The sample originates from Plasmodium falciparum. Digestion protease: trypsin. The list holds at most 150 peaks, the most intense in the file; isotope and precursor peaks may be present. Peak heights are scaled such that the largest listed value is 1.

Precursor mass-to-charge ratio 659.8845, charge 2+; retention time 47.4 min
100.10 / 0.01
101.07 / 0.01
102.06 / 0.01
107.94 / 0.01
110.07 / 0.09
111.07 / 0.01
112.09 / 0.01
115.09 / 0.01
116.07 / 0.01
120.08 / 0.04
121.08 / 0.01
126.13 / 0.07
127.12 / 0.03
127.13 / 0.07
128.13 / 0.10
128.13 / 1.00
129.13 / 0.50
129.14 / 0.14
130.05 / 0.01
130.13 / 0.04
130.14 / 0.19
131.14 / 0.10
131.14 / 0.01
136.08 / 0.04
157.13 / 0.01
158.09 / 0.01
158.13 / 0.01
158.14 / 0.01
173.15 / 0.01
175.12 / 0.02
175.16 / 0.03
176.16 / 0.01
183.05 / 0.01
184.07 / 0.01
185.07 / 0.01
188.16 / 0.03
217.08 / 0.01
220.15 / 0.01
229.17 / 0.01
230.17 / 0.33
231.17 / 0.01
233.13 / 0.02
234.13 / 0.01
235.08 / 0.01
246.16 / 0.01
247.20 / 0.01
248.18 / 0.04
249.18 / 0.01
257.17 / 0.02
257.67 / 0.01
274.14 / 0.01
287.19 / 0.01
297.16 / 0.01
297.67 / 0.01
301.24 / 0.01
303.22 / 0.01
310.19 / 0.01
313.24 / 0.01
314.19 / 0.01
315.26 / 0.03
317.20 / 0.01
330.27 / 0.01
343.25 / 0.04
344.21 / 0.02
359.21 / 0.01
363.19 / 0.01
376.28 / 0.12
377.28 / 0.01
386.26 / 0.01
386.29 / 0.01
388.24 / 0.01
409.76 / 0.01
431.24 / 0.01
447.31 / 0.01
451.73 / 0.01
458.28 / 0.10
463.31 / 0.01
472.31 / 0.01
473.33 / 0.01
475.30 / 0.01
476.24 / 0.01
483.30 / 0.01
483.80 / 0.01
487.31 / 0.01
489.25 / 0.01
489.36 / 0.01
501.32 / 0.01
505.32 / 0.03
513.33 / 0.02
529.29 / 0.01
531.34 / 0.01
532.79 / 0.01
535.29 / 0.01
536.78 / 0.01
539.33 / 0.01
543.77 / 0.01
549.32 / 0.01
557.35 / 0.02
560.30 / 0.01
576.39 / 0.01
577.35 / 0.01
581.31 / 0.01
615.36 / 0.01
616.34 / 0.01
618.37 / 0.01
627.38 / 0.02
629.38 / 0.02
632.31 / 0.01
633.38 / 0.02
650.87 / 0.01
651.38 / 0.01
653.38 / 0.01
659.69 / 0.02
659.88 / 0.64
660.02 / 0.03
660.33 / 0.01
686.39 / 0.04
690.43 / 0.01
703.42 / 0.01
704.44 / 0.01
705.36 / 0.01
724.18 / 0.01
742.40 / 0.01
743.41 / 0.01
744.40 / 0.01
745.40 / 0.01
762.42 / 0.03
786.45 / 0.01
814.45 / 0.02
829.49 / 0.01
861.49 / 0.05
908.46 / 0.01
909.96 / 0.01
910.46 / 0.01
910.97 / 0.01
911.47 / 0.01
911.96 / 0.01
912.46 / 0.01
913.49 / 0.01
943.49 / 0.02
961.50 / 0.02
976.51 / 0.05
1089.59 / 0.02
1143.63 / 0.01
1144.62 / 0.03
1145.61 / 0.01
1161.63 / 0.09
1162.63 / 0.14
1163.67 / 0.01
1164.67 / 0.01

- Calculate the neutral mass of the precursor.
  Using (m/z − 1.00728) × 2, the mass is 1317.754 Da.

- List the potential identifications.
  [+229.1629]-IDVEQEK[+229.1629]
P(correct): 0.99

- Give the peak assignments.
  reporter ion = 128.13 | prec++ = 659.88 | reporter ion = 129.13 | whole tag = 230.17 | reporter ion = 130.14 | reporter ion = 129.14 | y1 = 376.28 | reporter ion = 128.13 | reporter ion = 131.14 | b2 = 458.28 | reporter ion = 127.13 | reporter ion = 126.13 | y6 = 976.51 | y5 = 861.49 | reporter ion = 130.13 | b4 = 686.39 | b1 = 343.25 | reporter ion = 127.12 | y4 = 762.42 | a1 = 315.26 | y2 = 505.32 | y3 = 633.38 | b6 = 943.49 | b3 = 557.35 | b5 = 814.45 | y1 isotope = 377.28 | whole tag isotope = 231.17 | prec-H2O++ = 650.87 | imm(E) = 102.06 | prec-H2O++ isotope = 651.38 | y3-NH3 = 616.34 | y4-NH3 = 745.40 | y3-H2O = 615.36 | y5++ = 431.24 | reporter ion = 131.14 | a5 = 786.45 | imm(Q) = 101.07 | b3-H2O = 539.33 | y4-H2O = 744.40 | y2-H2O = 487.31

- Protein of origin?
  Asparagine-rich antigen (clone 14C1) (Q25768), residues 27 to 33.